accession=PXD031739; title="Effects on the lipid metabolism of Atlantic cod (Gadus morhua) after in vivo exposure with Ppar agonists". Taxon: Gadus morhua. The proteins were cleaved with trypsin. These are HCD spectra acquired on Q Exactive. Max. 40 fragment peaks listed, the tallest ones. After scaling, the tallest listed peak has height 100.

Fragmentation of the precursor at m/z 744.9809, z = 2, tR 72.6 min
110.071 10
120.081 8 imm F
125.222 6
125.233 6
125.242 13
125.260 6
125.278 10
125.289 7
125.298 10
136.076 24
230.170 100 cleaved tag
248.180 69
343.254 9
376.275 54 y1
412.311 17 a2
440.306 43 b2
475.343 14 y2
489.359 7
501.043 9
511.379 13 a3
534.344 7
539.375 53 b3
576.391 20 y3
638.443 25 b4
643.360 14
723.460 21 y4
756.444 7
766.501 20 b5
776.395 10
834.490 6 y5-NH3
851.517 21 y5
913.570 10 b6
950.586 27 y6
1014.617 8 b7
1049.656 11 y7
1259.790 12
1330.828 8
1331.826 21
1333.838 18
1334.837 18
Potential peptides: {"[TMT6plex]-PLVVQFTVK[TMT6plex]": 0.99}
Molecular formula: C66[13C]8H123N13[15N]2O16; Theoretical neutral mass: 1487.9481 Da; Mass error: -0.6 ppm; Protein match: Calreticulin (A0A8C5F686); Taxon: Gadus morhua; Measured neutral mass: 1487.947 Da; Order not shown by the fragments: P1-L2